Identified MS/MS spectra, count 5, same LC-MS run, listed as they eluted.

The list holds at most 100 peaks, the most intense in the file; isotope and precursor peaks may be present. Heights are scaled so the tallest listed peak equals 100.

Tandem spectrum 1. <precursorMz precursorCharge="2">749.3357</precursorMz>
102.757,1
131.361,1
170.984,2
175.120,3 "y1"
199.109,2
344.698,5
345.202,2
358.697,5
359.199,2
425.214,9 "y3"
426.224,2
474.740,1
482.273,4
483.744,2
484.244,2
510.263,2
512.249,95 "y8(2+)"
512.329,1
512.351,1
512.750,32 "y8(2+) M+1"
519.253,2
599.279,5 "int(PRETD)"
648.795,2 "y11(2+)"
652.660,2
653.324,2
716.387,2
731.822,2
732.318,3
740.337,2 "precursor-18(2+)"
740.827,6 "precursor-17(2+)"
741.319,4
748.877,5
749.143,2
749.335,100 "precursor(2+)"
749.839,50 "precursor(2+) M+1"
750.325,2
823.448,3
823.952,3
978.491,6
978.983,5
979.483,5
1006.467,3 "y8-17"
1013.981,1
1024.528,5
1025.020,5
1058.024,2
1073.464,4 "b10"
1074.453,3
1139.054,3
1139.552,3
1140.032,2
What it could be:
  NSGTDPRETDSYR - 90%
Formula: C59H92N20O26
Bond coverage: 4 of 12
Protein match: Gcn5-related N-acetyltransferase (GNAT) domain protein (DEACI_0620, A0A8S0XW00)
Order not fixed by the main ion series: N1-S2, G3-D5, P6-D10, S11-Y12

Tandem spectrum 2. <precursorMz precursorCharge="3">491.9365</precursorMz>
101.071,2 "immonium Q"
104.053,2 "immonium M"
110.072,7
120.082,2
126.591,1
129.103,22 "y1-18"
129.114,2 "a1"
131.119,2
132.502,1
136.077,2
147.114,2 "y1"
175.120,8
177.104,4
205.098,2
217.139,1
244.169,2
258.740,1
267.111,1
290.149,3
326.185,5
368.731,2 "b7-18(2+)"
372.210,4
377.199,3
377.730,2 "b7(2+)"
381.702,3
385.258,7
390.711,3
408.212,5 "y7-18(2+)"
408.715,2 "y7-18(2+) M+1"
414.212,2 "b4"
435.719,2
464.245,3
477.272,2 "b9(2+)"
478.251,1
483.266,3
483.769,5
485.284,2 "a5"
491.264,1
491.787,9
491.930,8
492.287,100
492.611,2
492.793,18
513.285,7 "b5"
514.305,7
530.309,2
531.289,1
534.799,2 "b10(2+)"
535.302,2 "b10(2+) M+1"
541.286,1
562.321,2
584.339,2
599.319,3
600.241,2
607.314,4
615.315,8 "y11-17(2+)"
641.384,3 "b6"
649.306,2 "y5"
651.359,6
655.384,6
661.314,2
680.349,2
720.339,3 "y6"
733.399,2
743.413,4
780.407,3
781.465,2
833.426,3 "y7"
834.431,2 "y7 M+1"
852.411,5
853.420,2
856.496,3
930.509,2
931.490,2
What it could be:
  RAEGVKLAQDMQK - 99%
Formula: C61H108N20O20S
Bond coverage: 8 of 12
Protein match: UPF0701 protein YloC (DEACI_0135, A0A8S0Y4B4)
Order not fixed by the main ion series: R1-G4, M11-Q12
Likely also present: GFEHEPLR [z=2] - y1 at 175.120, b2 at 205.098, y3 at 385.258, y4 at 514.305, b5 at 600.241, y5 at 651.359, y6 at 780.407

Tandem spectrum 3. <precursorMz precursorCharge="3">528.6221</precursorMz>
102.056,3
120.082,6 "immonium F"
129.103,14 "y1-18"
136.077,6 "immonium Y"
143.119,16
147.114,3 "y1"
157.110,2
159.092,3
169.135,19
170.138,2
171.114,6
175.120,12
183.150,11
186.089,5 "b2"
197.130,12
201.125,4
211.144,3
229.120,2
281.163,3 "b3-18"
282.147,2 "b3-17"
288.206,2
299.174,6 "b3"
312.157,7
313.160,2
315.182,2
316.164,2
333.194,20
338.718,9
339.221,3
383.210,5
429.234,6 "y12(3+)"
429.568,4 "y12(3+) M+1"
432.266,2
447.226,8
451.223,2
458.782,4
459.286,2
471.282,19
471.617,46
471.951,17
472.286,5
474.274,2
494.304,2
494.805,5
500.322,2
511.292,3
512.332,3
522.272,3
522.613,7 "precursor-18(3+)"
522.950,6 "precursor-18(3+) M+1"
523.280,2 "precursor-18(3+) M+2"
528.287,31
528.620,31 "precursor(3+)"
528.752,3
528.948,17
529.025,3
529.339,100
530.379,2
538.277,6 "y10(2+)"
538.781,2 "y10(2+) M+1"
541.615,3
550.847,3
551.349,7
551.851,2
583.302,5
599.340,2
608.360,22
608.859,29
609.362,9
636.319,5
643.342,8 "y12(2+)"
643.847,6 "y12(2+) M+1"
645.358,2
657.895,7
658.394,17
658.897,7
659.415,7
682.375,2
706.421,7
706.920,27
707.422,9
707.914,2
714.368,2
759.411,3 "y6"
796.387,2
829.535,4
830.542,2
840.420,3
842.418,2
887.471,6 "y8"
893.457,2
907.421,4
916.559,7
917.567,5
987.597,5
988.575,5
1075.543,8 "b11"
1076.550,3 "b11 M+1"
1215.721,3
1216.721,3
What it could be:
  QGIPISTGASYKFSK - 90%
Formula: C72H114N18O22
Bond coverage: 7 of 14
Protein match: PAPS reductase/FAD synthetase protein (DEACI_0021, A0A8S0Y4L5)
Order not fixed by the main ion series: Q1-G2, P4-I5, S6-T7, G8-A9, S10-Y11, K12-S14

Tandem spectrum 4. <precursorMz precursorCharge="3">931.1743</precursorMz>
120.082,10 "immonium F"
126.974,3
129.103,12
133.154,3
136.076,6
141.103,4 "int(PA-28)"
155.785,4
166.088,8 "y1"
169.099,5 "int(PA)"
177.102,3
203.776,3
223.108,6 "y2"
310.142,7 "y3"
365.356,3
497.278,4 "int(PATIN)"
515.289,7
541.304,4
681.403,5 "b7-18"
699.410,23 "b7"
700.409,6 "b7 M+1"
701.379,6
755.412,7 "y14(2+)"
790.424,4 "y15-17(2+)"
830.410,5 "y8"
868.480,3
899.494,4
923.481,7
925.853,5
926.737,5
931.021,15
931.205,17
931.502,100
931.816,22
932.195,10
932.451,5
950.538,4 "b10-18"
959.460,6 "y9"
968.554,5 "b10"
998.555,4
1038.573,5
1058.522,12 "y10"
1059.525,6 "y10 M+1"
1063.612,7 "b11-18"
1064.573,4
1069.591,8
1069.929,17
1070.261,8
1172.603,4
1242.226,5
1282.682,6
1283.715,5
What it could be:
  LAKGETVPATINSPLQLVEKGTSFSGF - 90%
Formula: C126H203N31O40
Bond coverage: 9 of 26
Protein match: D-ribose-binding protein (DEACI_0201, A0A8S0X6Z2)
Order not fixed by the main ion series: L1-V7, P8-T10, I11-S13, P14-L17, K20-F24

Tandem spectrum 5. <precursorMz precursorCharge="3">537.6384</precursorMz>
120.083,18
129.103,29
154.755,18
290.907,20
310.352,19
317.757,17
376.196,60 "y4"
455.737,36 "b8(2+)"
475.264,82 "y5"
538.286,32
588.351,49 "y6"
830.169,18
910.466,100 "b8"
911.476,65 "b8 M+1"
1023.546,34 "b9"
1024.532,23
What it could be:
  RPELVEADIIVSGGR - 90%
Formula: C69H119N21O23
Bond coverage: 4 of 14
Protein match: Electron transfer flavoprotein subunit alpha (DEACI_0460, A0A8S0WVS4)
Order not fixed by the main ion series: R1-D8, S12-R15

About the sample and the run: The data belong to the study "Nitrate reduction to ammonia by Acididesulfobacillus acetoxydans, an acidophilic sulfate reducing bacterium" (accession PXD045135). The sample was sourced from Acididesulfobacillus acetoxydans. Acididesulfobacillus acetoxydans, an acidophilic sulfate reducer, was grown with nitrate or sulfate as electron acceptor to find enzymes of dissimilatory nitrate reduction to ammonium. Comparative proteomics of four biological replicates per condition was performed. Conditions of this sample: strain: DSM 29876; material: cells; medium: anoxic basal medium with glycerol and yeast extract; time: mid-exponential phase; treatment: sulfate as electron acceptor (20 mM sulfate). Proteins were subjected to digestion with trypsin. Acquisition details: instrument Orbitrap Exploris 480, fragmentation HCD.